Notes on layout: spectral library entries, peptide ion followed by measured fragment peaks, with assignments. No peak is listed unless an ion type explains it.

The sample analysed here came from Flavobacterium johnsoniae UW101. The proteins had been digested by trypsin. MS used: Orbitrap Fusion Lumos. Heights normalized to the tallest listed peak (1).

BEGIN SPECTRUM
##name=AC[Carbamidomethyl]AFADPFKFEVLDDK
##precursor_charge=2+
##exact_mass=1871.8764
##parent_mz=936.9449
191.12 [0.12] internal-AF-CO
204.08 [0.20] a2
217.13 [0.14] internal-PF-CO
219.11 [0.20] internal-AF
229.12 [0.16] internal-EV
232.08 [0.77] b2
245.13 [0.15] internal-PF
262.14 [0.71] y2
290.15 [0.09] internal-AFA
303.11 [0.89] b3
342.20 [0.10] internal-EVL
373.22 [0.34] internal-PFK
376.19 [0.10] internal-FEV
377.17 [0.27] y3
379.14 [0.21] internal-C[Carbamidomethyl]AF
405.18 [0.17] internal-AFAD
422.19 [0.12] a4
443.22 [0.08] internal-VLDD
450.18 [0.20] b4
490.25 [0.34] y4
589.32 [0.14] y5
649.33 [0.21] internal-PFKFE
718.36 [0.17] y6
748.40 [0.30] internal-PFKFEV
865.43 [0.43] y7
993.52 [0.24] y8
1237.65 [1.00] y10
1284.57 [0.14] b11
1352.68 [0.19] y11
1423.72 [0.18] y12
1641.83 [0.12] y14
END SPECTRUM
Confidence: 0.99

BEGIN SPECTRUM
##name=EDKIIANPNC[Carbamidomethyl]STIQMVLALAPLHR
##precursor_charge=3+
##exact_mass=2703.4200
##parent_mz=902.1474
175.12 [0.18] y1
184.11 [0.05] internal-NP-CO
212.10 [0.11] internal-NP
242.15 [0.06] internal-IQ
244.13 [0.04] internal-DK
260.11 [0.07] internal-QM
295.15 [0.07] y2-NH3
298.21 [0.04] internal-IIA
312.18 [0.05] y2
355.16 [0.06] b3-H2O
359.17 [0.05] internal-QMV
372.13 [0.10] internal-PNC[Carbamidomethyl]
373.17 [0.09] b3
459.17 [0.04] internal-PNC[Carbamidomethyl]S
468.25 [0.18] b4-H2O
486.26 [0.18] b4
505.29 [0.10] y4-NH3
522.31 [0.59] y4
560.21 [0.05] internal-PNC[Carbamidomethyl]ST
581.33 [0.05] b5-H2O
593.35 [0.46] y5
599.34 [0.08] b5
652.37 [0.07] b6-H2O
670.37 [0.08] b6
673.30 [0.07] internal-PNC[Carbamidomethyl]STI
706.44 [0.46] y6
760.45 [0.04] y7-NH3
766.41 [0.04] b7-H2O
767.40 [0.09] b7-NH3
777.47 [0.77] y7
784.42 [0.10] b7
890.56 [1.00] y8
899.42 [0.05] b16-NH3^2+
989.62 [0.43] y9
1120.66 [0.44] y10
1231.70 [0.09] y11-NH3
1248.72 [0.34] y11
1325.62 [0.09] b12-H2O
1361.82 [0.05] y12
1362.82 [0.08] y12 13C
1439.68 [0.03] b13-NH3
1462.85 [0.05] y13
1463.86 [0.05] y13 13C
END SPECTRUM
Confidence: 0.99

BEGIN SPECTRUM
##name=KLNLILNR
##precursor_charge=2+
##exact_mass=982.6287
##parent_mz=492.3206
101.11 [0.07] a1
158.09 [0.03] y1-NH3
175.12 [0.16] y1
200.14 [0.03] internal-LN-CO
214.19 [0.03] a2
224.18 [0.07] b2-H2O
225.16 [0.03] b2-NH3
228.13 [0.07] internal-LN
242.19 [0.08] b2
272.13 [0.05] y2-NH3
289.16 [0.05] y2
339.20 [0.06] b3-NH3
341.22 [0.07] internal-LNL
385.22 [0.03] y3-NH3
402.25 [0.17] y3
454.30 [0.04] internal-LNLI
469.31 [0.03] b4
483.81 [0.10] parent-NH3^2+
498.30 [0.03] y4-NH3
515.33 [0.31] y4
628.41 [0.28] y5
725.43 [0.08] y6-NH3
742.46 [1.00] y6
855.54 [0.69] y7
END SPECTRUM
Confidence: 0.99

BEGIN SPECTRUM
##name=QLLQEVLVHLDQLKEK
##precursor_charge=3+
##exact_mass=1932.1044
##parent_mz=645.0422
214.15 [0.74] a2
224.14 [0.27] b2-H2O
225.12 [0.23] b2-NH3
242.15 [0.62] b2
276.15 [0.30] y2
505.79 [0.47] y8^2+
555.32 [0.31] y9^2+
639.04 [0.69] parent-H2O^3+
661.39 [0.27] y11^2+
693.39 [0.23] b6-H2O
725.92 [0.44] y12^2+
760.42 [0.48] y6
781.44 [0.66] y13-NH3^2+
789.95 [0.24] y13^2+
790.45 [0.41] y13^2+ 13C
806.47 [0.26] b7-H2O
846.49 [0.61] y14^2+
873.50 [0.64] y7
905.54 [0.44] b8-H2O
1010.56 [1.00] y8
1109.63 [0.52] y9
END SPECTRUM
Confidence: 0.99

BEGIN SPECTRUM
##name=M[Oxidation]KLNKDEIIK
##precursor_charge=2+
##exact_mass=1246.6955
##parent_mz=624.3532
129.10 [0.78] y1-H2O
130.09 [0.33] y1-NH3
147.11 [0.67] y1
212.14 [0.35] b2-CH4SO
242.19 [0.14] y2-H2O
245.08 [0.12] internal-DE
259.11 [0.09] b2-NH3
260.20 [0.51] y2
276.14 [0.26] b2
325.22 [0.07] b3-CH4SO
389.22 [0.25] b3
438.22 [0.20] b7^2+
494.76 [0.15] b8^2+
502.32 [0.19] y4
550.84 [0.11] y9^2+
592.36 [0.67] parent-CH4SO^2+
599.34 [0.10] y5-H2O
617.35 [0.13] y5
745.44 [0.14] y6
811.43 [0.15] b7-CH4SO
859.48 [0.60] y7
875.43 [0.14] b7
924.52 [0.33] b8-CH4SO
960.52 [0.10] a8
972.57 [1.00] y8
988.51 [0.45] b8
1037.60 [0.20] b9-CH4SO
1038.60 [0.20] b9-CH4SO 13C
1101.59 [0.16] b9
END SPECTRUM
Confidence: 0.99